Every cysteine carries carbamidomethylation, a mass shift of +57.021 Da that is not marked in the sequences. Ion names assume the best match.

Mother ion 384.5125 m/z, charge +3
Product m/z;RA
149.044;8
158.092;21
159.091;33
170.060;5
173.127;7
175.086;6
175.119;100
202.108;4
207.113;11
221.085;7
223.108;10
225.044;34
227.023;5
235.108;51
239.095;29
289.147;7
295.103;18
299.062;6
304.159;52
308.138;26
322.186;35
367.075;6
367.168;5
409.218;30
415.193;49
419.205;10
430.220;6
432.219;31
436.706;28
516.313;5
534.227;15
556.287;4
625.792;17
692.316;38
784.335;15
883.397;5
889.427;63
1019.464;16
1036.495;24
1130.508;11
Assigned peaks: 175.12 y1 +R; 304.16 y2 +E; 432.22 y3 +Q; 367.17 y5^2 +DW; 889.43 y6 +R; 1036.50 y7 +F; 419.21 b3 +DFR; 534.23 b4 +D; 158.09 y1-17; 415.19 y3-17; 436.71 y6-17^2; 1019.46 y7-17; 235.11 a2; 159.09 imm(W)
Top candidate: DFRDWQER, confident, 99%
Formula: C50H70N16O16
Precursor mass error: +0.1 ppm
Explained intensity: 58%
From protein: WW domain-containing protein (tcer-1, Q95PX7)
Species: Caenorhabditis elegans
Measured neutral mass: 1150.516 Da
Residues whose order the peaks leave open: none

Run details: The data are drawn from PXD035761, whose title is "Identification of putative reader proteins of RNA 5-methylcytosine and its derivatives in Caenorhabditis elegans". Species of origin: Caenorhabditis elegans. The digestion used trypsin. MS used: Q Exactive. The software merged each recognised isotope cluster into one peak at charge 1.